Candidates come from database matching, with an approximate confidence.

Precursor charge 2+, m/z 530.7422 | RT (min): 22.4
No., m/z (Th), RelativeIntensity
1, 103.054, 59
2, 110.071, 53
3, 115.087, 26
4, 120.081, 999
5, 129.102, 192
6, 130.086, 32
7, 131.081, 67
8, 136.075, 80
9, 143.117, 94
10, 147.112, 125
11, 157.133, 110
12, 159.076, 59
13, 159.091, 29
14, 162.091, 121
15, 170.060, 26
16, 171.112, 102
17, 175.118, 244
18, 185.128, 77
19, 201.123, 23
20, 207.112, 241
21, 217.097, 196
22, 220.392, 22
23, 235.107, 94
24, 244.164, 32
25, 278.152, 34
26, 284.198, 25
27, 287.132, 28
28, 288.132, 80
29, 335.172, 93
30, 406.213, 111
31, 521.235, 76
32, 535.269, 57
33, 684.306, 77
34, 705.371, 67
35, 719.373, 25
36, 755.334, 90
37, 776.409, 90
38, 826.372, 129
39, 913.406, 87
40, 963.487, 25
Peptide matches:
  FSAAYDAGMK (firm)
Formula: C47H69N11O15S
Error: +0.3 ppm
Explained intensity: 68%
Cleavages seen: 9 of 9
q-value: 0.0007
From protein: Citrate synthase (PCOR1329_LOCUS66132, A0ABN9WCP8)
Peak identities:
147.112,y1
278.152,y2
335.172,y3
406.213,y4
521.235,y5
684.306,y6
755.334,y7
826.372,y8
913.406,y9
235.107,b2
129.102,y1-H2O
130.086,y1-NH3
217.097,b2-H2O
288.132,b3-H2O
207.112,a2
131.081,internal SA-CO
159.076,internal SA
120.081,immonium F
136.075,immonium Y

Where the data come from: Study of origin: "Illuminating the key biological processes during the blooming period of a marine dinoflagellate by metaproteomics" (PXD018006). The material is from Prorocentrum donghaiense. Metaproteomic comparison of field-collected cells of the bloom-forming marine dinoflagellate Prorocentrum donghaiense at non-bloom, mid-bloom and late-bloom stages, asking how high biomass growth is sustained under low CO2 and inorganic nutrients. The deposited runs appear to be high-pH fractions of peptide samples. The sample: material: cells (field phytoplankton); setting: coastal sea, dinoflagellate bloom area; extract: tryptic peptides, high-pH reversed-phase fraction. Peptides were generated by digestion with trypsin. Recorded with HCD fragmentation (instrument: Q Exactive HF).